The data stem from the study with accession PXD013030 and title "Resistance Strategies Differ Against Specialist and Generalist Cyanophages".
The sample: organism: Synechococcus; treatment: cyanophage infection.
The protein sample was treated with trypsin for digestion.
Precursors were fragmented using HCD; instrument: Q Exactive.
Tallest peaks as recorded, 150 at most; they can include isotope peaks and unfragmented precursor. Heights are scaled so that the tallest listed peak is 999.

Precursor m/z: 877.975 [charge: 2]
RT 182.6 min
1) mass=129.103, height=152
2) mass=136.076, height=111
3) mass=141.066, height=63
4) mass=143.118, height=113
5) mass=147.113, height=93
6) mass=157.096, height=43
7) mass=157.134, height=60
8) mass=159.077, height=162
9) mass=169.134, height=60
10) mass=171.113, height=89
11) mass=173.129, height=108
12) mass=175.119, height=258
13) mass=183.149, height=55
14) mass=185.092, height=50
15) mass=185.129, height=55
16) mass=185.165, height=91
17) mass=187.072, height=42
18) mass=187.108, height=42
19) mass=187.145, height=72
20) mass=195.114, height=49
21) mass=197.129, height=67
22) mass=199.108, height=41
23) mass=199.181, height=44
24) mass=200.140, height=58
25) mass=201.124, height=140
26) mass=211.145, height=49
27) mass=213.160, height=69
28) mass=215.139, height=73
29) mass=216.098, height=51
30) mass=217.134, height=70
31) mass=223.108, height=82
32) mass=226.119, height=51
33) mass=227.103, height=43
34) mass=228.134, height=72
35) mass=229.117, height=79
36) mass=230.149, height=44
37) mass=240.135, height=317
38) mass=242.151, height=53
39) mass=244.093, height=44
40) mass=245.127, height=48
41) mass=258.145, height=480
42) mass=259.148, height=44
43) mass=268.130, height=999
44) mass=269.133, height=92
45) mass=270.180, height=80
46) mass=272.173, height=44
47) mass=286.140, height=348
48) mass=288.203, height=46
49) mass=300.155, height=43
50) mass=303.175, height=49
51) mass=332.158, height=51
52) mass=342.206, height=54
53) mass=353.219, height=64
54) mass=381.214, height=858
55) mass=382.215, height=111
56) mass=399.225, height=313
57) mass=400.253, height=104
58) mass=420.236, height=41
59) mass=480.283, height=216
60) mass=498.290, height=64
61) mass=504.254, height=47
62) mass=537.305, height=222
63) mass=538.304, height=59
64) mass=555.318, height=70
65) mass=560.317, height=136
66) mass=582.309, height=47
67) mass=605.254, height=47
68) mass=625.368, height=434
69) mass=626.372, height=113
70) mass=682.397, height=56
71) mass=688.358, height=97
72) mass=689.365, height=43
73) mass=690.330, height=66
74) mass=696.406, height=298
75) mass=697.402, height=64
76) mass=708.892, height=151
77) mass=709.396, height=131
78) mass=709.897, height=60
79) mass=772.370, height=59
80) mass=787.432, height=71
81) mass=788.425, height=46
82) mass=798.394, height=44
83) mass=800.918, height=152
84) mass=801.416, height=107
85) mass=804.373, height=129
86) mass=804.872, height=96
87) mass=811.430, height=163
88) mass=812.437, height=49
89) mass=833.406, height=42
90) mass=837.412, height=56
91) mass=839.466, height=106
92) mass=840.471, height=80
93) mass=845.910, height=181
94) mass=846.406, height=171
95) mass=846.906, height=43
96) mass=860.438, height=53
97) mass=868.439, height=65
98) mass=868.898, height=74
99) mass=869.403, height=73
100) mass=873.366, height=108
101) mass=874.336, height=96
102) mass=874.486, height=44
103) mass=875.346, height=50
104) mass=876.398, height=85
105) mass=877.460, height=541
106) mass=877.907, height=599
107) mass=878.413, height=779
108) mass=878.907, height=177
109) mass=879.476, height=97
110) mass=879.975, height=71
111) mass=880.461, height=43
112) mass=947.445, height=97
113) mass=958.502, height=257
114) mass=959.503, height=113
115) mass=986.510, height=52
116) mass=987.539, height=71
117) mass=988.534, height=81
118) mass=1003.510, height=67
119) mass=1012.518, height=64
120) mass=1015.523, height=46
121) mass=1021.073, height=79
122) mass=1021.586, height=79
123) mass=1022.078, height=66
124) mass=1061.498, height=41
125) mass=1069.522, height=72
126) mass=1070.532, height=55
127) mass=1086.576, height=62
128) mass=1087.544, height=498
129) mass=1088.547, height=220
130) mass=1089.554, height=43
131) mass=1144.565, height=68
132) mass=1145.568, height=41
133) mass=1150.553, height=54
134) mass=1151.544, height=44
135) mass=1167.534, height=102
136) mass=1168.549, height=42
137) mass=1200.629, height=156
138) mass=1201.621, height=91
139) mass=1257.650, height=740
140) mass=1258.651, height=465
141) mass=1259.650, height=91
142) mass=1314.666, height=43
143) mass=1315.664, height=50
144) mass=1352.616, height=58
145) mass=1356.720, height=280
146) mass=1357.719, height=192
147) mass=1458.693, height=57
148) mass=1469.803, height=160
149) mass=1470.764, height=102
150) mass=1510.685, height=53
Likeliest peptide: E(cam)VLVGIEFDAPQGPVK (uncertain) or (cam)-EVLVGIEFDAPQGPVK (outside chance)
Measured neutral mass: 1753.935 Da
Ion assignments, assuming the first:
129.103	y1-H2O
143.118	int GI-CO
147.113	y1
157.096	int VG
159.077	a1
169.134	int PV-CO
171.113	int GI
185.165	int VL-CO
187.072	int DA
197.129	int PV
213.160	int VL
226.119	int PQ
258.145	a2
259.148	a2 iso1
268.130	b2-H2O
269.133	b2-H2O iso1
270.180	int LVG
286.140	b2
300.155	int GIE
381.214	b3-H2O
382.215	b3-H2O iso1
399.225	b3
400.253	y4
480.283	b4-H2O
498.290	b4
537.305	b5-H2O
538.304	b5-H2O iso1
555.318	b5
625.368	y6
626.372	y6 iso1
696.406	y7
811.430	y8
812.437	y8 iso1
958.502	y9
959.503	y9 iso1
1087.544	y10
1088.547	y10 iso1
1089.554	y10 iso2
1200.629	y11
1257.650	y12
1258.651	y12 iso1
1259.650	y12 iso2
1356.720	y13
1357.719	y13 iso1
1469.803	y14